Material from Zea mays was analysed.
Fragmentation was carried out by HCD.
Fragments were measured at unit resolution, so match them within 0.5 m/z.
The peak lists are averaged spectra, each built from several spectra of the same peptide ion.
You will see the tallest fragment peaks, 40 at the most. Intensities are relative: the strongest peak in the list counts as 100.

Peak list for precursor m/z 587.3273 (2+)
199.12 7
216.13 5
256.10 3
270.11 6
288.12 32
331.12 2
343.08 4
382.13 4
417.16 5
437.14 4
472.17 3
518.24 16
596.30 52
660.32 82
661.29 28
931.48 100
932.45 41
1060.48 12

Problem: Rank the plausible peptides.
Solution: LESALAATEIR, probability 0.99

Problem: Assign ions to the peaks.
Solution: 270.11 y2-H2O, 288.12 y2, 417.16 y3, 518.24 y4, 660.32 y6, 661.29 y6 isotope, 931.48 y9, 932.45 y9 isotope, 1060.48 y10

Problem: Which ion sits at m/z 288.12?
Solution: The peak at m/z 288.12 belongs to y2, i.e. the last 2 residues (IR), charge 1+.

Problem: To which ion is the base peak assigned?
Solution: The peak at m/z 931.48 is y9: the last 9 residues (SALAATEIR), charge 1+.

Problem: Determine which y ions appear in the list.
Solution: y2, y3, y4, y6, y9 and y10.